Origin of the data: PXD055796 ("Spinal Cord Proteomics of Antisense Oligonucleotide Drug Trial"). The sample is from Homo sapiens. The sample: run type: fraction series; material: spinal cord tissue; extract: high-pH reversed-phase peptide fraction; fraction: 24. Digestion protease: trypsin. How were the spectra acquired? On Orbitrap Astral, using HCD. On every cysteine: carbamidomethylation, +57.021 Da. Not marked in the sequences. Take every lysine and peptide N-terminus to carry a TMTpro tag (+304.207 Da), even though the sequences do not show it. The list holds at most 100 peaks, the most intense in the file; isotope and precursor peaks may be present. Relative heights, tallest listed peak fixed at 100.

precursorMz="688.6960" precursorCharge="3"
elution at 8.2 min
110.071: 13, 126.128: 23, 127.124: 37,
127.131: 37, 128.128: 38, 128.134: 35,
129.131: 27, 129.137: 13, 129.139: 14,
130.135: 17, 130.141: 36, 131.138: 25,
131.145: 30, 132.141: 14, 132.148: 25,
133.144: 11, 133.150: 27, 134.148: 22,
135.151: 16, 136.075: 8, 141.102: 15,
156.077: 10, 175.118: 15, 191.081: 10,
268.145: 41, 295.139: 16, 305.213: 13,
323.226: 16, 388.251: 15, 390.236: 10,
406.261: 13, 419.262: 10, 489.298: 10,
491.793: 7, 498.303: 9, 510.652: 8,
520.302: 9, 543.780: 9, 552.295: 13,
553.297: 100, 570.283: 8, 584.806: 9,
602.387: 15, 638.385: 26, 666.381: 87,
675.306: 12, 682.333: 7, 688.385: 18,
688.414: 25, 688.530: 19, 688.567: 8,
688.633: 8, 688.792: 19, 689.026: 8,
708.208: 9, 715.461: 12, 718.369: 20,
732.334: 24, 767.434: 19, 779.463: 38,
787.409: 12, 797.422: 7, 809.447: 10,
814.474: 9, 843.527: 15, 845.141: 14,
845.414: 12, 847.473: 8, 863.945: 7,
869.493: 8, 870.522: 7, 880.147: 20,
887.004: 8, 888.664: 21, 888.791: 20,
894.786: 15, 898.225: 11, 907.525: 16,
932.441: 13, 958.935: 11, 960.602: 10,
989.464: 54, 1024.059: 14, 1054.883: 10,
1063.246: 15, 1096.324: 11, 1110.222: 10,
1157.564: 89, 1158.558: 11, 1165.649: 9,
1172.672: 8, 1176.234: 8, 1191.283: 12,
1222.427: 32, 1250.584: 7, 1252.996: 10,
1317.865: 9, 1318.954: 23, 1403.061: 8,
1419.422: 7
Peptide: TM[Oxidation]LLQPAGSLGSYSYR [0.99]
Modified residues: oxidation on M2
Precursor mass error: -1.0 ppm
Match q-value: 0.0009
From protein: Prostaglandin-H2 D-isomerase (PTGDS, P41222)
Residues: 93-108
Observed mass: 2063.066 Da
Residues the ladder does not order: P6-A7, S12-Y15
Peak labels: 175.118 [y1]; 675.306 [y5]; 732.334 [y6]; 845.414 [y7]; 932.441 [y8]; 989.464 [y9]; 1157.564 [y11]; 406.261 [b1]; 553.297 [b2]; 666.381 [b3]; 779.463 [b4]; 907.525 [b5]; 570.283 [y11-H2O^2+]; 489.298 [b2-CH4SO]; 715.461 [b4-CH4SO]; 843.527 [b5-CH4SO]; 638.385 [a3]; 136.075 [imm Y]; 305.213 [tag ion]; 126.128 [reporter]; 127.124 [reporter]; 127.131 [reporter]; 128.128 [reporter]; 128.134 [reporter]; 129.131 [reporter]; 129.137 [reporter]; 129.139 [reporter]; 130.135 [reporter]; 130.141 [reporter]; 131.138 [reporter]; 131.145 [reporter]; 132.141 [reporter]; 132.148 [reporter]; 133.144 [reporter]; 133.150 [reporter]; 134.148 [reporter]; 135.151 [reporter]; 1158.558 [y11 iso1]